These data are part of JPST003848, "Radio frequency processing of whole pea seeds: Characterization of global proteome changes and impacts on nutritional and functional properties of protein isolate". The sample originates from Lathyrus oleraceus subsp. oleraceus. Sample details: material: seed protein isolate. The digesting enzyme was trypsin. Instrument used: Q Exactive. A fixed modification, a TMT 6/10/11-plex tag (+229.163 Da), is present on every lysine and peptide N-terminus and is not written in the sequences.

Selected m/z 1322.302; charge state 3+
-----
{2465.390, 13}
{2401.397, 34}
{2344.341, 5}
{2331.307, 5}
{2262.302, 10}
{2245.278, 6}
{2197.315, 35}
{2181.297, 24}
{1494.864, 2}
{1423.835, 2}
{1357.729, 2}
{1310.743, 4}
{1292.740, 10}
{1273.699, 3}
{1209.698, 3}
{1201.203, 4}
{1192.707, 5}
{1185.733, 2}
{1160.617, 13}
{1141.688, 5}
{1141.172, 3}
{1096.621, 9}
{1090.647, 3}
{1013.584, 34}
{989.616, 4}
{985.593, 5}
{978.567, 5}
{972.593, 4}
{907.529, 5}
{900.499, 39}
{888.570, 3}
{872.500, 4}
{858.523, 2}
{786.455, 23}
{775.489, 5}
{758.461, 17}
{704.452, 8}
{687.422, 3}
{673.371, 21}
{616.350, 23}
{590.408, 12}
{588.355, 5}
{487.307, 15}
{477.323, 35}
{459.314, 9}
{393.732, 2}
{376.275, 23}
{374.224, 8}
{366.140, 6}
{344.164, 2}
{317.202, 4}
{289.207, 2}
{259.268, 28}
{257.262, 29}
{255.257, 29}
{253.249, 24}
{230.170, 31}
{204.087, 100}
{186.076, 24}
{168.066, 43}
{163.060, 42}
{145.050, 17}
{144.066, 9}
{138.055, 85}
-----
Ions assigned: y_1 +K 376.275, y_2 +T 477.323, y_3 +I 590.408, y_4 +N 704.452, y_5 +A 775.489, y_6 +L 888.570, y_7 +T 989.616, b_1 +S 317.202, b_2 +G 374.224, b_3 +L 487.307, b_4 +E 616.350, b_5 +G 673.371, b_6 +L 786.455, b_7 +N 900.499, b_8 +L 1013.584, b_9 +M(ox) 1160.617, b_10 +L 1273.699, y_4-NH3 687.422, y_5-NH3 758.461, y_7-NH3 972.593, y_9-CH4SO 1185.733, b_9-CH4SO 1096.621, b_10-CH4SO 1209.698, b_11-CH4SO 1310.743, b_11-NH3 1357.729, b_12-CH4SO 1423.835, b_13-CH4SO 1494.864, a_1 289.207, a_3 459.314, a_4 588.355, a_7 872.500, a_8 985.593, oxonium HexNAc fragment 138.055, oxonium HexNAc fragment 144.066, oxonium HexNAc-2H2O 168.066, oxonium HexNAc-H2O 186.076, oxonium HexNAc 204.087, oxonium HexHexNAc 366.140, Y0 2262.302, Y1 2465.390, tag ion 230.170
Peptide: SGLEGLNLM(ox)LTLAN(HexNAc2Hex8)ITK - 90%
PTMs: oxidation on M9 and an N-glycan of composition HexNAc2Hex8 on N14
Elemental formula: C158[13C]8H284N24[15N]2O80S
Explained intensity: 67%
Cleavages seen: 16 of 16
Source protein: p54 protein (p54, O49927)
Residues: 317-333
Protein's organism: Pisum sativum
Order not fixed by the main ion series: none